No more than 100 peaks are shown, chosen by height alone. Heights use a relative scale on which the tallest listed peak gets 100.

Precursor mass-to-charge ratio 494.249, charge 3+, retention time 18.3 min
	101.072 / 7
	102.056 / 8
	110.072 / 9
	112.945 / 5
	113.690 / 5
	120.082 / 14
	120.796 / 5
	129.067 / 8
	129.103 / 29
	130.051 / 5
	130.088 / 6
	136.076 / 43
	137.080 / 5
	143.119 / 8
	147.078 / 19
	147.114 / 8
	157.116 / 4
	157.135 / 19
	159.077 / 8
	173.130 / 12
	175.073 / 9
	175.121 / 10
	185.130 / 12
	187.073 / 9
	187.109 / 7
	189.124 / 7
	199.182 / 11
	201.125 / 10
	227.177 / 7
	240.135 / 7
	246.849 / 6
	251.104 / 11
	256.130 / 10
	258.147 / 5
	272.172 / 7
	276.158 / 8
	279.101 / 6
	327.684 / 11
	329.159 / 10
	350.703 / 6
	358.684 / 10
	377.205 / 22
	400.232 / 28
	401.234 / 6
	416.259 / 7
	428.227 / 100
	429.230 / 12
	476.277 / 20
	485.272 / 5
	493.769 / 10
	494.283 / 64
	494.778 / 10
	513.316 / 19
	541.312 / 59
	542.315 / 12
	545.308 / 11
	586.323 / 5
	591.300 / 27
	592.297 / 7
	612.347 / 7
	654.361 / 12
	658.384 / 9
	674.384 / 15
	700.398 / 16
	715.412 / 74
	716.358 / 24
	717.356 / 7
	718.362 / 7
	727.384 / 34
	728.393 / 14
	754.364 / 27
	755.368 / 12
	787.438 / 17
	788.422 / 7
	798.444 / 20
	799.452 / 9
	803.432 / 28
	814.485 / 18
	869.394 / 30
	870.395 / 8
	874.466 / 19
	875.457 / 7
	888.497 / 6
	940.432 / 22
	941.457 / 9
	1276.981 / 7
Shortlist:
- RDGVIADYDVTEK, confident
PTMs: none
Monoisotopic mass: 1479.7205 Da
Share of listed intensity explained: 45%
Source protein: Cell shape-determining protein MreB (mreB, A0A1M6HPR8)
Measured neutral mass: 1479.725 Da
Peptide ends: one end was not made by the enzyme
Stretches of unproven order: R1-G3
Fragment annotation:
428.227	b4
541.312	b5
136.076	imm. Y
727.384	b7
869.394	y7
129.103	y1-H2O
400.232	a4
591.300	y5
754.364	y6
940.432	y8
377.205	y3
476.277	y4
513.316	a5
728.393	b7 iso1
429.230	b4 iso1
542.315	b5 iso1
755.368	y6 iso1
329.159	b3
870.395	y7 iso1
147.114	y1
102.056	imm. E
276.158	y2
612.347	b6
401.234	a4 iso1
130.088	y1-NH3
258.147	y2-H2O
137.080	imm. Y iso1

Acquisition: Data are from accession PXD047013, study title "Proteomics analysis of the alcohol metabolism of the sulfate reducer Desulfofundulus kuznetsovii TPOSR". Sampled organism(s): Desulfofundulus sp. TPOSR. Enzymatic digestion was performed using trypsin. MS2 spectra: HCD, acquired on Orbitrap Exploris 480.